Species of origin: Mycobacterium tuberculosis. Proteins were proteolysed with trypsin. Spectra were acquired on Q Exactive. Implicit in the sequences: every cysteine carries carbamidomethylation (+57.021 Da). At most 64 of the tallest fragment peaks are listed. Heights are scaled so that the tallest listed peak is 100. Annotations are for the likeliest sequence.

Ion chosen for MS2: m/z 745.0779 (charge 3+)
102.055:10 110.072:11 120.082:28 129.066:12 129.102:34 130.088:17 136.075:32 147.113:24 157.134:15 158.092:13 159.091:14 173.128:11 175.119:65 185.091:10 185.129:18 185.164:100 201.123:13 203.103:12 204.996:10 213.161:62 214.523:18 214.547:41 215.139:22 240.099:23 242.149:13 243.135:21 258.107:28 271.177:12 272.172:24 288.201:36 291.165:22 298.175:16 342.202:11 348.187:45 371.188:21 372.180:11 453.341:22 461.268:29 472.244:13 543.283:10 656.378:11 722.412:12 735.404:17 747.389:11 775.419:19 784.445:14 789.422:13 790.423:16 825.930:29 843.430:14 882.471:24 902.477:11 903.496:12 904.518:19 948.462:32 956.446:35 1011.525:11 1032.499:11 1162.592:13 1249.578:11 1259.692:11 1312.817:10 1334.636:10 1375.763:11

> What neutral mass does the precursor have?
That works out to 2232.212 Da: (m/z − 1.00728) × 3.

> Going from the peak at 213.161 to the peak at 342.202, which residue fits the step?
Difference 129.041, in line with glutamate (E) (residue mass 129.043).

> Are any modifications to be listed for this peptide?
No reportable modification.

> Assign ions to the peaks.
147.113 y(1) +K; 291.165 y(3) +GS; 348.187 y(4) +G; 461.268 y(5) +L; 1375.763 y(13); 775.419 y(15)(2+) +SS; 825.930 y(16)(2+) +T; 882.471 y(17)(2+) +L; 213.161 b(2) +VL; 342.202 b(3) +E; 129.102 y(1)-H2O; 130.088 y(1)-NH3; 185.164 a(2); 371.188 int(LEQ); 102.055 E immonium; 136.075 Y immonium

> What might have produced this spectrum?
VLEQLTSSTQRPYAVVLGGSK [secure]

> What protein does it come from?
Phosphoglycerate kinase (pgk, P9WID1), residues 188 to 208.

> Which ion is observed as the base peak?
The peak at m/z 185.164 comes from a(2), that is, the first 2 residues (VL), charge 1+, minus CO.